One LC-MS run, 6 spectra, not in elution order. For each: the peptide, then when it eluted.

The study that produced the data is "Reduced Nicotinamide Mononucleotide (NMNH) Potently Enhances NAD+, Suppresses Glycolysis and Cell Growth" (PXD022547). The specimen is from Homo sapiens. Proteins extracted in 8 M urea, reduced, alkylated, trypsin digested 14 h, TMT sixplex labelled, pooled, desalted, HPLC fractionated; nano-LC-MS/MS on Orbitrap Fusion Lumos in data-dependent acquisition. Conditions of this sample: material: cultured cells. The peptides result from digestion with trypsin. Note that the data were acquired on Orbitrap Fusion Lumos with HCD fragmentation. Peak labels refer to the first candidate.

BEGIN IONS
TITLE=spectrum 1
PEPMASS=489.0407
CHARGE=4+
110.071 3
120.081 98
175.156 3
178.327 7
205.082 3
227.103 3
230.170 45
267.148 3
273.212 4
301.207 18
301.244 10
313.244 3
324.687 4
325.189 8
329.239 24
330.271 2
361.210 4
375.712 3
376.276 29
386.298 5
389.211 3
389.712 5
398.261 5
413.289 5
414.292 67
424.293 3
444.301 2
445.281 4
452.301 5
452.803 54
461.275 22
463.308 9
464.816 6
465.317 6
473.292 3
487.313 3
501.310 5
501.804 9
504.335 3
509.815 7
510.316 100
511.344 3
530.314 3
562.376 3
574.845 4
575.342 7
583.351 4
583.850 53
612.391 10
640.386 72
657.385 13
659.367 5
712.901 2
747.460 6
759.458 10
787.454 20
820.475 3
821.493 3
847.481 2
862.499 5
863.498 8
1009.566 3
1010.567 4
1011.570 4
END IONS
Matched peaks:
| m/z | ion |
|---|---|
| 376.276 | y_1 +K[TMT6plex] |
| 424.293 | y_3++ +K[TMT6plex]N |
| 452.803 | y_4++ +G |
| 510.316 | y_5++ +N[Deamidated] |
| 583.850 | y_6++ +F |
| 657.385 | y_7++ +F |
| 301.207 | b_1 +[TMT6plex]-A |
| 414.292 | b_2 +L |
| 511.344 | b_3 +P |
| 640.386 | b_4 +E |
| 787.454 | b_5 +F |
| 473.292 | y_2-NH3 |
| 501.804 | y_5-NH3++ |
| 575.342 | y_6-NH3++ |
| 712.901 | y_8-H2O++ |
| 273.212 | a_1 |
| 386.298 | a_2 |
| 612.391 | a_4 |
| 759.458 | a_5 |
| 227.103 | internal-PE |
| 530.314 | internal-N[Deamidated]GK[TMT6plex] |
| 120.081 | Imm-F |
| 230.170 | tag ion |
ID: [TMT6plex]-ALPEFFN[Deamidated]GK[TMT6plex]NK[TMT6plex]
Reliability: confident
Alternative assignments: none in contention
Elution time: 61.6 minutes

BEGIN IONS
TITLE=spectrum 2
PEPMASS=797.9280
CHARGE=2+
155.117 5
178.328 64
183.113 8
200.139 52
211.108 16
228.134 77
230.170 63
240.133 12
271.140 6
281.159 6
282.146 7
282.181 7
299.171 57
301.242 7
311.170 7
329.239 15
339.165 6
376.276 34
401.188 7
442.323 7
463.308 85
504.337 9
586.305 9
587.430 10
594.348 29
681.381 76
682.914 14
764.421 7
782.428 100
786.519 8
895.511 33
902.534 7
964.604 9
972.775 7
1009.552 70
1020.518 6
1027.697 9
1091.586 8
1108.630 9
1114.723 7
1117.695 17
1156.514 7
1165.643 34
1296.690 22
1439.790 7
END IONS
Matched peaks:
| m/z | ion |
|---|---|
| 376.276 | y_1 +K[TMT6plex] |
| 463.308 | y_2 +S |
| 594.348 | y_3 +M |
| 681.381 | y_4 +S |
| 782.428 | y_5 +T |
| 895.511 | y_6 +L |
| 1009.552 | y_7 +N |
| 1108.630 | y_8 +V |
| 1165.643 | y_9 +G |
| 1296.690 | y_10 +M |
| 228.134 | b_2 +NL |
| 299.171 | b_3 +A |
| 586.305 | b_6 +MGV |
| 764.421 | y_5-H2O |
| 1091.586 | y_8-NH3 |
| 211.108 | b_2-NH3 |
| 281.159 | b_3-H2O |
| 282.146 | b_3-NH3 |
| 200.139 | a_2 |
| 271.140 | internal-GVN |
| 230.170 | tag ion |
ID: NLAMGVNLTSMSK[TMT6plex]
Reliability: confident
Alternative assignments: none in contention
Elution time: 60.4 minutes

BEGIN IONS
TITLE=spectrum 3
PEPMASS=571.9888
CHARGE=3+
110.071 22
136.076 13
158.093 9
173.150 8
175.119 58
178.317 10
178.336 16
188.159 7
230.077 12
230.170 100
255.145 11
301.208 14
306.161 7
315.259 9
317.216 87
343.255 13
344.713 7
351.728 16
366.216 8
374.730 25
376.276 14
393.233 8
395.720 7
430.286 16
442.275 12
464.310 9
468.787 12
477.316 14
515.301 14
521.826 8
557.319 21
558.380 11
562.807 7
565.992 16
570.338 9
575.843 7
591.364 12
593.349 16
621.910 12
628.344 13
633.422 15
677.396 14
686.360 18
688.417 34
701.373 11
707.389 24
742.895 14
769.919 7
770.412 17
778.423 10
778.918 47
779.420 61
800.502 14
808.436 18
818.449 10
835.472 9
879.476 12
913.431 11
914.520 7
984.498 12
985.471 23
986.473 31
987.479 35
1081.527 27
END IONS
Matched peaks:
| m/z | ion |
|---|---|
| 175.119 | y_1 +R |
| 633.422 | y_3 +K[TMT6plex]T |
| 317.216 | y_3++ |
| 374.730 | y_4++ +N[Deamidated] |
| 835.472 | y_5 +S |
| 686.360 | y_10++ |
| 343.255 | b_1 +[TMT6plex]-L |
| 430.286 | b_2 +S |
| 593.349 | b_3 +Y |
| 707.389 | b_4 +N |
| 808.436 | b_5 +T |
| 879.476 | b_6 +A |
| 1081.527 | b_8 +SN[Deamidated] |
| 770.412 | b_10++ +K[TMT6plex]T |
| 158.093 | y_1-NH3 |
| 366.216 | y_4-NH3++ |
| 818.449 | y_5-NH3 |
| 315.259 | a_1 |
| 565.992 | parent-H2O+++ |
| 136.076 | Imm-Y |
| 230.170 | tag ion |
ID: [TMT6plex]-LSYNTASN[Deamidated]K[TMT6plex]TR
Reliability: confident
Alternative assignments: none in contention
Elution time: 32.6 minutes

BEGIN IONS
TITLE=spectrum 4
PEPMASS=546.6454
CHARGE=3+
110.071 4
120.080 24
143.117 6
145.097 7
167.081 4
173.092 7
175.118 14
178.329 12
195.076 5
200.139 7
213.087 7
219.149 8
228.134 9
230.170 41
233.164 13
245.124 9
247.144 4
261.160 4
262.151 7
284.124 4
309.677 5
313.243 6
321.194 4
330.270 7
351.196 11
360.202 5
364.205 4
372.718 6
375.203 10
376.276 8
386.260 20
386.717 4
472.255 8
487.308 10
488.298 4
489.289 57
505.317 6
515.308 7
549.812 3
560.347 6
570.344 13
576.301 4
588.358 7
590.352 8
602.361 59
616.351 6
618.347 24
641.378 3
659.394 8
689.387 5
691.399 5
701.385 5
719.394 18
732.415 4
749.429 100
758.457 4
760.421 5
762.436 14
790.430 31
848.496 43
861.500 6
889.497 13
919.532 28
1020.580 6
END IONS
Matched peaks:
| m/z | ion |
|---|---|
| 175.118 | y_1 +R |
| 262.151 | y_2 +S |
| 602.361 | y_5 +INI |
| 749.429 | y_6 +F |
| 848.496 | y_7 +V |
| 919.532 | y_8 +A |
| 1020.580 | y_9 +T |
| 618.347 | b_3 +MK[TMT6plex]E |
| 309.677 | b_3++ |
| 719.394 | b_4 +T |
| 360.202 | b_4++ |
| 790.430 | b_5 +A |
| 889.497 | b_6 +V |
| 732.415 | b_11++ |
| 245.124 | y_2-NH3 |
| 472.255 | y_4-NH3 |
| 701.385 | b_4-H2O |
| 351.196 | b_4-H2O++ |
| 386.717 | b_5-H2O++ |
| 590.352 | a_3 |
| 691.399 | a_4 |
| 762.436 | a_5 |
| 861.500 | a_6 |
| 145.097 | internal-TA-CO |
| 173.092 | internal-TA |
| 200.139 | internal-IN-CO |
| 219.149 | internal-VF-CO |
| 228.134 | internal-IN |
| 233.164 | internal-FI-CO |
| 247.144 | internal-VF |
| 261.160 | internal-FI |
| 375.203 | internal-FIN |
| 487.308 | internal-K[TMT6plex]E |
| 570.344 | internal-K[TMT6plex]ET-H2O |
| 588.358 | internal-K[TMT6plex]ET |
| 659.394 | internal-K[TMT6plex]ETA |
| 120.080 | Imm-F |
| 230.170 | tag ion |
ID: MK[TMT6plex]ETAVFINISR
Reliability: confident
Alternative assignments: none in contention
Elution time: 47.3 minutes

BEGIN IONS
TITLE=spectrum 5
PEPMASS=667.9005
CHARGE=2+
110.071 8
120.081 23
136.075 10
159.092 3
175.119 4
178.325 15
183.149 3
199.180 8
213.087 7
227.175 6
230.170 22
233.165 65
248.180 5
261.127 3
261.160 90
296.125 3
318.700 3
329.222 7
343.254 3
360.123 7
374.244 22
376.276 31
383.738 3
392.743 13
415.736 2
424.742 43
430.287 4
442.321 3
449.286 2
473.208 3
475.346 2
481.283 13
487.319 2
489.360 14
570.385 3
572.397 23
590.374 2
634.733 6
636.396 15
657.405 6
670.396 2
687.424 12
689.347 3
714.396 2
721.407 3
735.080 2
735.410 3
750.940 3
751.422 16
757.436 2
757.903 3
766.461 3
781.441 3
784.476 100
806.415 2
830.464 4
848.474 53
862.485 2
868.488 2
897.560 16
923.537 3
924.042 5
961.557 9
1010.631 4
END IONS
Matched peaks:
| m/z | ion |
|---|---|
| 376.276 | y_1 +K[TMT6plex] |
| 489.360 | y_2 +L |
| 636.396 | y_3 +M[Oxidation] |
| 751.422 | y_4 +D |
| 848.474 | y_5 +P |
| 424.742 | y_5++ |
| 961.557 | y_6 +L |
| 481.283 | y_6++ |
| 261.160 | b_2 +FL |
| 374.244 | b_3 +I |
| 572.397 | y_3-CH4SO |
| 687.424 | y_4-CH4SO |
| 784.476 | y_5-CH4SO |
| 830.464 | y_5-H2O |
| 392.743 | y_5-CH4SO++ |
| 415.736 | y_5-H2O++ |
| 897.560 | y_6-CH4SO |
| 449.286 | y_6-CH4SO++ |
| 233.165 | a_2 |
| 199.180 | internal-LI-CO |
| 213.087 | internal-PD |
| 227.175 | internal-LI |
| 261.127 | internal-M[Oxidation]L |
| 360.123 | internal-PDM[Oxidation] |
| 473.208 | internal-LPDM[Oxidation] |
| 120.081 | Imm-F |
| 230.170 | tag ion |
ID: FLILPDM[Oxidation]LK[TMT6plex]
Reliability: confident
Alternative assignments: none in contention
Elution time: 74.2 minutes

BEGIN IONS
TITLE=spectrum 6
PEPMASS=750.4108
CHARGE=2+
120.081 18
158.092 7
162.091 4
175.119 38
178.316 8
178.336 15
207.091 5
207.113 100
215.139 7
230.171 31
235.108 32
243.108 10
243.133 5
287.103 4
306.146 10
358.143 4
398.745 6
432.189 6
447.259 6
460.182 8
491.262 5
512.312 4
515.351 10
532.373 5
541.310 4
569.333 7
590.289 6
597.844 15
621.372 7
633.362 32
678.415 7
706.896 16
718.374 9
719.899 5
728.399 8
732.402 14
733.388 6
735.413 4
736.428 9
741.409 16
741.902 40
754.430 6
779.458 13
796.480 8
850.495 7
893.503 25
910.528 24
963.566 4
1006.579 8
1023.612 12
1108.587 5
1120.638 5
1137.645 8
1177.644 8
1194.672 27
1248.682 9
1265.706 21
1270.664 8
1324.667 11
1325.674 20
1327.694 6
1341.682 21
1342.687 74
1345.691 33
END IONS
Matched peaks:
| m/z | ion |
|---|---|
| 175.119 | y_1 +R |
| 532.373 | y_2 +K[TMT6plex] |
| 796.480 | y_4 +TY |
| 910.528 | y_5 +N |
| 1023.612 | y_6 +L |
| 512.312 | y_6++ |
| 1137.645 | y_7 +N |
| 569.333 | y_7++ |
| 1194.672 | y_8 +G |
| 597.844 | y_8++ |
| 1265.706 | y_9 +A |
| 633.362 | y_9++ |
| 706.896 | y_10++ +F |
| 235.108 | b_2 +SF |
| 306.146 | b_3 +A |
| 590.289 | b_6 +GNL |
| 158.092 | y_1-NH3 |
| 515.351 | y_2-NH3 |
| 678.415 | y_3-NH3 |
| 779.458 | y_4-NH3 |
| 893.503 | y_5-NH3 |
| 447.259 | y_5-NH3++ |
| 1006.579 | y_6-NH3 |
| 1120.638 | y_7-NH3 |
| 1177.644 | y_8-NH3 |
| 1248.682 | y_9-NH3 |
| 460.182 | b_5-NH3 |
| 207.113 | a_2 |
| 741.409 | parent-H2O++ |
| 741.902 | parent-NH3++ |
| 243.108 | internal-AGN |
| 120.081 | Imm-F |
| 230.171 | tag ion |
ID: SFAGNLNTYK[TMT6plex]R
Reliability: confident
Alternative assignments: none in contention
Elution time: 32.5 minutes